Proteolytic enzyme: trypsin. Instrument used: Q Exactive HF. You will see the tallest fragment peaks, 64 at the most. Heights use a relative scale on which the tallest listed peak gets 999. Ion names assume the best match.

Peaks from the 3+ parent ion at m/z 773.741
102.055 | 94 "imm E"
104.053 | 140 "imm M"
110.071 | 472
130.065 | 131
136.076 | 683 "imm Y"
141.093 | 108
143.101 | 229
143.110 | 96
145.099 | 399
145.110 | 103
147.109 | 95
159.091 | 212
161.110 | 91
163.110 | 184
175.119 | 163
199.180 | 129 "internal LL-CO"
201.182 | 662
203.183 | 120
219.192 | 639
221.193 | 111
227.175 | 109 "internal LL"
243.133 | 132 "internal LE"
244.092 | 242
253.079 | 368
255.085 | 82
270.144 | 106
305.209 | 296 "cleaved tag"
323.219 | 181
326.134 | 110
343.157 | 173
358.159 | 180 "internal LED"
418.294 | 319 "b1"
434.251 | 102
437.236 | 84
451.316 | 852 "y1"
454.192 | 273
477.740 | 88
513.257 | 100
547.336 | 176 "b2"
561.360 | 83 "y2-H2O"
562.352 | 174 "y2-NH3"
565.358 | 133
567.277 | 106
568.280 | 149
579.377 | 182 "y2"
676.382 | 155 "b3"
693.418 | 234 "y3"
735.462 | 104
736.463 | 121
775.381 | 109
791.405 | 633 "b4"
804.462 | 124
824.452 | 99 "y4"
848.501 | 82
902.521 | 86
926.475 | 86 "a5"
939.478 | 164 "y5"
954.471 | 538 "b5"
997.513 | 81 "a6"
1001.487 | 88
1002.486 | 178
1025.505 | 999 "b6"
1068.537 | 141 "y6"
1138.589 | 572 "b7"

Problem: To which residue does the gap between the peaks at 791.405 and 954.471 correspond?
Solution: Subtraction gives 163.066, which matches the residue mass of tyrosine (Y) (163.063).

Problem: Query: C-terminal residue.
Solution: K, that is, lysine.

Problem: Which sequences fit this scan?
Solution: [iTRAQ8plex]-LEEDYALLEDMNQK[iTRAQ8plex]
Probability correct: 99%

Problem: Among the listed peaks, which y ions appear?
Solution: y1, y2, y3, y4, y5 and y6.

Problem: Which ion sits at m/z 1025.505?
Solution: The signal at m/z 1025.505 corresponds to b6, namely the first 6 residues (LEEDYA), charge 1+.

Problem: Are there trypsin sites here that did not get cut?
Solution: No site was missed.

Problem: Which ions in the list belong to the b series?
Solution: b1, b2, b3, b4, b5, b6 and b7.